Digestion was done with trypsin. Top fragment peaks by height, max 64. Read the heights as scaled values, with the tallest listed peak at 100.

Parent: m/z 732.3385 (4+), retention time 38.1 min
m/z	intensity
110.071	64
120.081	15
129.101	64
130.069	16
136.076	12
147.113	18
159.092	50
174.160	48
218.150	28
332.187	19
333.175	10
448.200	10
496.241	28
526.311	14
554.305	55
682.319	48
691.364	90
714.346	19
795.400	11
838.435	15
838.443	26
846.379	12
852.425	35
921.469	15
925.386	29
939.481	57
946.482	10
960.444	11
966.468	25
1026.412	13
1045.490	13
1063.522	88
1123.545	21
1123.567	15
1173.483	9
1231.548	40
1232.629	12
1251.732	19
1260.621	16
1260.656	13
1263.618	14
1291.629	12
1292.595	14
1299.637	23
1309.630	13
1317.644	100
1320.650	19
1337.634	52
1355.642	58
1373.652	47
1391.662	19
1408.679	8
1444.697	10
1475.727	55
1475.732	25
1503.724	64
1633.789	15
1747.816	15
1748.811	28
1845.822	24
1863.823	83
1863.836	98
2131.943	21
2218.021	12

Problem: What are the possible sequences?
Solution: {"NRPSVHFTPSHGWMNDPNGLWYDAK": "99%"}

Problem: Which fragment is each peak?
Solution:
- 110.071: H immonium
- 120.081: F immonium
- 129.101: y1-H2O
- 136.076: Y immonium
- 147.113: y1
- 159.092: W immonium
- 218.150: y2
- 333.175: y3
- 496.241: y4
- 526.311: a5
- 554.305: b5
- 682.319: y5
- 691.364: b6
- 795.400: y6
- 838.435: b7
- 852.425: y7
- 921.469: b8-H2O
- 939.481: b8
- 966.468: y8
- 1063.522: y9
- 1123.567: b10
- 1232.629: a11
- 1260.621: b11
- 1292.595: y11
- 1299.637: b12-H2O
- 1317.644: b12
- 1475.732: a13
- 1503.724: b13
- 1748.811: b15
- 1845.822: b16-H2O
- 1863.836: b16
- 2131.943: b19